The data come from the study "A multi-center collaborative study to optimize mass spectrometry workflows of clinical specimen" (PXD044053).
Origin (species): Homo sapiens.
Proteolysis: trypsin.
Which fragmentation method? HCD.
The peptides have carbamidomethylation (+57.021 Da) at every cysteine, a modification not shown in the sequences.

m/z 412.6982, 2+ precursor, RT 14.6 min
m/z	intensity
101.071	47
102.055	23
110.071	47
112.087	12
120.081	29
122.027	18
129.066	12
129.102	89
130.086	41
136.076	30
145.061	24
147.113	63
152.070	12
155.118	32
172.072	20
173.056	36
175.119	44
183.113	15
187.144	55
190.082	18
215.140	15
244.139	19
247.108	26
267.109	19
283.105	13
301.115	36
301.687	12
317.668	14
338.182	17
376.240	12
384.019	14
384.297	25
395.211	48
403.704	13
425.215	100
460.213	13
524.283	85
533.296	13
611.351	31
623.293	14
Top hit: DGQVSYR, highly likely, 95%
Modifications: none
Theoretical neutral mass: 823.3824 Da
Precursor mass error: -0.7 ppm
Explained intensity: 38%
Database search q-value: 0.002
Protein: Protocadherin Fat 2 (FAT2, Q9NYQ8)
Taxon: Homo sapiens
Order not fixed by the main ion series: D1-G2
Explained peaks:
m/z 175.119: y(1)
m/z 338.182: y(2)
m/z 425.215: y(3)
m/z 524.283: y(4)
m/z 173.056: b(2)
m/z 301.115: b(3)
m/z 317.668: y(5)-H2O^2+
m/z 283.105: b(3)-H2O
m/z 145.061: a(2)
m/z 101.071: imm(Q)
m/z 112.087: imm(R-NH3)
m/z 136.076: imm(Y)